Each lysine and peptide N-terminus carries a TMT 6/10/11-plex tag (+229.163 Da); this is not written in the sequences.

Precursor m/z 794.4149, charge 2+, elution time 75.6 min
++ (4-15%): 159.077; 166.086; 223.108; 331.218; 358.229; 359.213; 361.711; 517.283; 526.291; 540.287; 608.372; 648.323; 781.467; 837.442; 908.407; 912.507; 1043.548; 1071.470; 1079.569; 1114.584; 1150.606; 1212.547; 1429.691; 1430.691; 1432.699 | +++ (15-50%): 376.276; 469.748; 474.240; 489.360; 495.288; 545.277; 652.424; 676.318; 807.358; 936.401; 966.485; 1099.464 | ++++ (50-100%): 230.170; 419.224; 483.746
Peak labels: 230.17 (cleaved tag) | 474.24 (b2) | 936.40 (b6) | 376.28 (y1) | 676.32 (b4) | 545.28 (b3) | 807.36 (b5) | 1099.46 (b7) | 652.42 (y3) | 489.36 (y2) | 359.21 (b1) | 912.51 (y5) | 781.47 (y4) | 1114.58 (y7) | 331.22 (a1) | 517.28 (a3) | 908.41 (a6) | 648.32 (a4) | 1212.55 (b8) | 1071.47 (a7) | 1043.55 (y6)
Interpretation: EDAMMEYLK (high)
Chemical formula: C64[13C]8H116N12[15N]2O21S2
Precursor error: +3.9 ppm
Matched intensity: 52%
Neutral mass: 1586.815 Da
Order not fixed by the main ion series: none

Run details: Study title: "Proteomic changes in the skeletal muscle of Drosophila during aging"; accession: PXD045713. The sample is from Drosophila melanogaster. Conditions of this sample: run type: fraction series; strain: w1118; material: thorax (skeletal muscle), male; mixed conditions: age 1 week and 8 weeks; fraction: 11. The proteins had been digested by trypsin. Instrument: Orbitrap Fusion; fragmentation: HCD.